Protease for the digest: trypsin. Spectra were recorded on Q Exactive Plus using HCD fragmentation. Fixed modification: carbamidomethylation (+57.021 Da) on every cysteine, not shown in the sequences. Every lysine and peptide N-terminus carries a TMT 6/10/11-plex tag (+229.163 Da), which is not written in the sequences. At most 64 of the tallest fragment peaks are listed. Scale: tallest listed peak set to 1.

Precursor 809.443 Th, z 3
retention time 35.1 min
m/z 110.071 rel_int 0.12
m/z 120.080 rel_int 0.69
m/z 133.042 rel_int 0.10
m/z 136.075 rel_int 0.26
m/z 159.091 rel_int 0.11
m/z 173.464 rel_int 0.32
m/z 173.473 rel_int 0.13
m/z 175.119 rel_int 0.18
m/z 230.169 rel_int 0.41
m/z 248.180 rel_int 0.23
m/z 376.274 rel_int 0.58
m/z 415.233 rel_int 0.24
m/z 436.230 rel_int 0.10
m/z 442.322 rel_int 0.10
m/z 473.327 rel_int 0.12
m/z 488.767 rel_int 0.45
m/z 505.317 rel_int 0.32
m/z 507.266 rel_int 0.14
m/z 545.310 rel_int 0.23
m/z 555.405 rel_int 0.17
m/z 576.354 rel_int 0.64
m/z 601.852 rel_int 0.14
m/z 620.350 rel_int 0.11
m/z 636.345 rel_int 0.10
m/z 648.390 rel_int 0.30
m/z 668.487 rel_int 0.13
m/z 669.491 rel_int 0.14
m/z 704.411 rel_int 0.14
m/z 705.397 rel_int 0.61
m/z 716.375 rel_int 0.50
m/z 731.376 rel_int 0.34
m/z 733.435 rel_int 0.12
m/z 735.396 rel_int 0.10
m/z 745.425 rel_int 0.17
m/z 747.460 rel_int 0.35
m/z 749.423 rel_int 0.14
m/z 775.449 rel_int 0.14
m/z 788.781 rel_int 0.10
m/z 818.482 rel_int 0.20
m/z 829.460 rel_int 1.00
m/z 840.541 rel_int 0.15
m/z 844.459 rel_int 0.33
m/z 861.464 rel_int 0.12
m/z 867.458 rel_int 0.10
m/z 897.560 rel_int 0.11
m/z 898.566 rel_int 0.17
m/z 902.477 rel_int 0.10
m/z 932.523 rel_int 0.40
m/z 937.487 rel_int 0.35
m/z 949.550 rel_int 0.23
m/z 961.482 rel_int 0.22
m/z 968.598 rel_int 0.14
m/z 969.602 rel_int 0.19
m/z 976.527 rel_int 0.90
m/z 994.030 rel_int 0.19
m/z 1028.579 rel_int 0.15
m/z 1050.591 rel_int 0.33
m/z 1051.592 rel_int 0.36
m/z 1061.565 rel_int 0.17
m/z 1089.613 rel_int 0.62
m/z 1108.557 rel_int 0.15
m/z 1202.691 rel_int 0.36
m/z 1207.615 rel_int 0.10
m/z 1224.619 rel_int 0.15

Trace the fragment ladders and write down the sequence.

For the precursor at m/z 809.443 in charge state 3+, the neutral mass is 2425.307 Da.

For the y series, read from the C-terminus and start from water plus a proton (19.018):
y1 376.274: +357.256 = K(+229.16)
y2 505.317: +129.043 = E
y3 576.354: +71.037 = A
y4 705.397: +129.043 = E
y5 818.482: +113.085 = L/I
y6 932.523: +114.041 = N
y7 1061.565: +129.042 = E
y8 1224.619: +163.054 = Y
How far from the last y ion to MH+? 1201.70 = a gap of unknown composition

Stepping through the b ions from the N-terminus, beginning from a proton (1.007):
b 716.375: +715.368 = a gap of unknown composition
b 829.460: +113.085 = L/I
b 976.527: +147.067 = F
b 1089.613: +113.086 = L/I
b 1202.691: +113.078 = L/I

These steps get as far as [715.368]LFLLYENLEAEK, leaving the gaps open. I and L are not distinguished.

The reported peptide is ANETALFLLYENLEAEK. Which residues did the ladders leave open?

The gap of 715.368 is (+229.16)-ANETA, calculated 715.370.
Calculated mass 2425.315 Da; observed 2425.307 Da.

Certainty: high
Assigned peaks: [(120.080, "immonium F"), (136.075, "immonium Y"), (230.169, "intact tag"), (376.274, "y1"), (505.317, "y2"), (576.354, "y3"), (705.397, "y4"), (716.375, "b5"), (818.482, "y5"), (829.460, "b6"), (932.523, "y6"), (976.527, "b7"), (1061.565, "y7"), (1089.613, "b8"), (1202.691, "b9"), (1224.619, "y8")]